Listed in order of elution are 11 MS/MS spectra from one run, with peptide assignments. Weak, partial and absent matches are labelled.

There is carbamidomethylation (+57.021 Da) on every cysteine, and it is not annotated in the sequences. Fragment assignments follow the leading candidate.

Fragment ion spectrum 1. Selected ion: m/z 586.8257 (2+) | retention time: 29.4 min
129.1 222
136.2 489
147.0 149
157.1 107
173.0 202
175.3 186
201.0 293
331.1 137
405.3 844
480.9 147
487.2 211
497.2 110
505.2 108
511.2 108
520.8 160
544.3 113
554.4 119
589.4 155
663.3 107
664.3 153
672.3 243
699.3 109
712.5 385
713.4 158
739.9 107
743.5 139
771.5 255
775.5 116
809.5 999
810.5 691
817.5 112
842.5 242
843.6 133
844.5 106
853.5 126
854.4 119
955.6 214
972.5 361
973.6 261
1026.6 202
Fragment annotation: -
Call: no peptide assigned
Measured neutral mass: 1171.637 Da

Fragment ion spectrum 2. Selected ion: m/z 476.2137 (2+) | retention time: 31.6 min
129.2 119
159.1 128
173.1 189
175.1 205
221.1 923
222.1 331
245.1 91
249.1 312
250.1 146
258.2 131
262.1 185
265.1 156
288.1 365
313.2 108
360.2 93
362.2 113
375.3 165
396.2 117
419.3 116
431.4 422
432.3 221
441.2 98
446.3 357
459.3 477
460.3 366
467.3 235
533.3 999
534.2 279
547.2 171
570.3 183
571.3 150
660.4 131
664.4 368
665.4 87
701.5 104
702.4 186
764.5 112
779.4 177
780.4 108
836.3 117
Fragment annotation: -
Call: not identified
Measured neutral mass: 950.413 Da

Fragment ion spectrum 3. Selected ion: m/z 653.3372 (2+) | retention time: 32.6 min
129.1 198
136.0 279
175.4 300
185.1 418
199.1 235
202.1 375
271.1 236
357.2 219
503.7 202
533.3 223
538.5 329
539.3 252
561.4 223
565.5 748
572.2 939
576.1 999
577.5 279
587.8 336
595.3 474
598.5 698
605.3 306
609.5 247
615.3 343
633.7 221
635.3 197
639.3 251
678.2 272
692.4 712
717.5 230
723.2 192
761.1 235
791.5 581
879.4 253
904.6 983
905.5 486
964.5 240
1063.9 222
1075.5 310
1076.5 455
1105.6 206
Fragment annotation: -
Call: unknown
Measured neutral mass: 1304.660 Da

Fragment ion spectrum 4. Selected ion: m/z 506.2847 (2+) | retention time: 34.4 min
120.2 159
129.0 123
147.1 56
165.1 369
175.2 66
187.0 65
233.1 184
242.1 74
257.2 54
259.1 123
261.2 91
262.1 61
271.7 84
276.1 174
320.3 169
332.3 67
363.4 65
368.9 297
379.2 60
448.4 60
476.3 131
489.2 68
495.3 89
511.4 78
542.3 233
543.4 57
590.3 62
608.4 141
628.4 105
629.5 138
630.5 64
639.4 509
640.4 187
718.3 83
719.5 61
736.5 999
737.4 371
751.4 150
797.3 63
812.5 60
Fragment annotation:
ion	m/z
y1	147.1
y2	261.2
y5	542.3
y5++	271.7
y6	639.4
y6++	320.3
y7	736.5
y7++	368.9
b2	276.1
b7	751.4
y1-H2O	129.0
b2-NH3	259.1
y5 isotope	543.4
y6 isotope	640.4
y7 isotope	737.4
Call: FQPPPAINK
Reliability: 0.85
Measured neutral mass: 1010.555 Da
Stretches of unproven order: F1-Q2, P5-I7

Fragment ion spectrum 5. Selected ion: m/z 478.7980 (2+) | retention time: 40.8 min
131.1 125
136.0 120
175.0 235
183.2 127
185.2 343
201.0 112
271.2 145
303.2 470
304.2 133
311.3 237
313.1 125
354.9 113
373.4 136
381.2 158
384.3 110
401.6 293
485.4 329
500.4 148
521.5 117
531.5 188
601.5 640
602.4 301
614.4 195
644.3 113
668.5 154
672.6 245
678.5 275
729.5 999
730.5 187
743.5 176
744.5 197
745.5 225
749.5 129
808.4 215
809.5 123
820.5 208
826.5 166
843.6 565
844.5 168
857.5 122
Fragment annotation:
ion	m/z
y1	175.0
y3	401.6
y4	500.4
y5	601.5
y6	672.6
y7	729.5
y8	843.6
y2-NH3	271.2
y3-NH3	384.3
y8-NH3	826.5
y5 isotope	602.4
y7 isotope	730.5
y8 isotope	844.5
Call: LNGATVLLR
Reliability: 0.99
Measured neutral mass: 955.581 Da
Stretches of unproven order: none

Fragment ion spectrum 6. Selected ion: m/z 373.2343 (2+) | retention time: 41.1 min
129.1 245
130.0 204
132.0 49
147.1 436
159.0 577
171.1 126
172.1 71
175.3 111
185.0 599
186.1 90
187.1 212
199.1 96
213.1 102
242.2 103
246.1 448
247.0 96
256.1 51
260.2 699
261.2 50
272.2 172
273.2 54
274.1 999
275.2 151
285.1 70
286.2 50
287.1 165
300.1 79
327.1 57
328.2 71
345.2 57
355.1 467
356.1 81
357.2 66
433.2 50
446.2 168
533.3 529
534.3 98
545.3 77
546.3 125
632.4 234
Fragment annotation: -
Call: none found
Measured neutral mass: 744.454 Da

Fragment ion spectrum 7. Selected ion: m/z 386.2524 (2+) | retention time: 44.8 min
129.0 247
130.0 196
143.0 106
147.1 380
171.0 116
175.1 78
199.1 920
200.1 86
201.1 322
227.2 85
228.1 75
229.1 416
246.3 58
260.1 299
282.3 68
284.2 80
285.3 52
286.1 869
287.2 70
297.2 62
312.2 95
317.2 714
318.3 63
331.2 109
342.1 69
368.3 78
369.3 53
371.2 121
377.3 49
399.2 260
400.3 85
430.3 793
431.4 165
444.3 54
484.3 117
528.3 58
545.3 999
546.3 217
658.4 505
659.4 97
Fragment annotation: -
Call: none found
Measured neutral mass: 770.490 Da

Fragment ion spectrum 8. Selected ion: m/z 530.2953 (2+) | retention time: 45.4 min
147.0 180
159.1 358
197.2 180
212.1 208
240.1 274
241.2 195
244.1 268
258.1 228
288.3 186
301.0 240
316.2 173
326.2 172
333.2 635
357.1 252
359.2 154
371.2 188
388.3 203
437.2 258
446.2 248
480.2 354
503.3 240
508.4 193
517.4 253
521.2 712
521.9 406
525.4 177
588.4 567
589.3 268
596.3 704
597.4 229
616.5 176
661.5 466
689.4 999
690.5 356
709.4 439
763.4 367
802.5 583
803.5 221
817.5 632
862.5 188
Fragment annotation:
ion	m/z
y1	147.0
y2	333.2
y5	689.4
y6	802.5
b2	258.1
b3	371.2
y2-NH3	316.2
b2-H2O	240.1
b6-H2O	709.4
precursor-H2O++	521.2
Imm-W	159.1
y5 isotope	690.5
y6 isotope	803.5
Call: KELINEWK
Reliability: 0.70
Measured neutral mass: 1058.576 Da

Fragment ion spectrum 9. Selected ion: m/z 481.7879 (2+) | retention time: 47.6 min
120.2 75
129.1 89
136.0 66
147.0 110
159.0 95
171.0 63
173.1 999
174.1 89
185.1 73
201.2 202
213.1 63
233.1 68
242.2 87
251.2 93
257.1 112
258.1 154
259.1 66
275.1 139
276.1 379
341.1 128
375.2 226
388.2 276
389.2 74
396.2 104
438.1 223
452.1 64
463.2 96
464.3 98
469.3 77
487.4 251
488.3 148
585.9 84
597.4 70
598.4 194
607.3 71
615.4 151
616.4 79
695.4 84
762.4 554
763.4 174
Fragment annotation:
ion	m/z
y1	147.0
y2	275.1
y3	388.2
y4	487.4
y5	615.4
y6	762.4
b2	201.2
y1-H2O	129.1
y2-H2O	257.1
y2-NH3	258.1
y4-H2O	469.3
y5-H2O	597.4
y5-NH3	598.4
a2	173.1
Imm-F	120.2
y3 isotope	389.2
y5 isotope	616.4
y6 isotope	763.4
Call: SLFQVLQK
Reliability: 0.99
Measured neutral mass: 961.561 Da
Stretches of unproven order: S1-L2

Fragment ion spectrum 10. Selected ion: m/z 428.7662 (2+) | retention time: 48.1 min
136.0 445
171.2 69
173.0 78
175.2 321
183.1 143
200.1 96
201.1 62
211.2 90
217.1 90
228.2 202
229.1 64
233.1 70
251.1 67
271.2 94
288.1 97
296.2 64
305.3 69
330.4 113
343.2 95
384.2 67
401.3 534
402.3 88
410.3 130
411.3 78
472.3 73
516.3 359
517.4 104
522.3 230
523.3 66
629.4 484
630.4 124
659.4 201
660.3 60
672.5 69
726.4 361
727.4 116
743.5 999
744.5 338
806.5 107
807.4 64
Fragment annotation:
ion	m/z
y1	175.2
y2	288.1
y3	401.3
y4	516.3
y5	629.4
y6	743.5
b2	228.2
y2-NH3	271.2
y3-NH3	384.2
y6-NH3	726.4
b2-NH3	211.2
a2	200.1
y3 isotope	402.3
y4 isotope	517.4
y5 isotope	630.4
y6-NH3 isotope	727.4
y6 isotope	744.5
Call: INLDILR
Reliability: 0.65
Could also be: LNLDLIR, 0.30
Measured neutral mass: 855.518 Da

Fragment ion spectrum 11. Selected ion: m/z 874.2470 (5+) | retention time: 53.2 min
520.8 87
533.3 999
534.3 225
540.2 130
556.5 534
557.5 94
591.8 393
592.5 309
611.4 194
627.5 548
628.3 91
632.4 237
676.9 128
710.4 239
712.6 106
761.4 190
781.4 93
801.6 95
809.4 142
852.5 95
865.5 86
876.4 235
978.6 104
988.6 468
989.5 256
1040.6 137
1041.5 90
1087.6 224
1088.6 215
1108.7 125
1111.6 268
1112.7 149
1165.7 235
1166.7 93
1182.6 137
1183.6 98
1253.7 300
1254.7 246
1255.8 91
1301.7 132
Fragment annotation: -
Call: no confident match
Measured neutral mass: 4366.199 Da

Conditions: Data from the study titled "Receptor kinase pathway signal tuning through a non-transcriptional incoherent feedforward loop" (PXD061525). The origin of the sample is Arabidopsis thaliana. Proteolysis was carried out with trypsin. Instrument | Orbitrap Fusion. Fragments were measured at unit resolution, so match them within 0.5 m/z.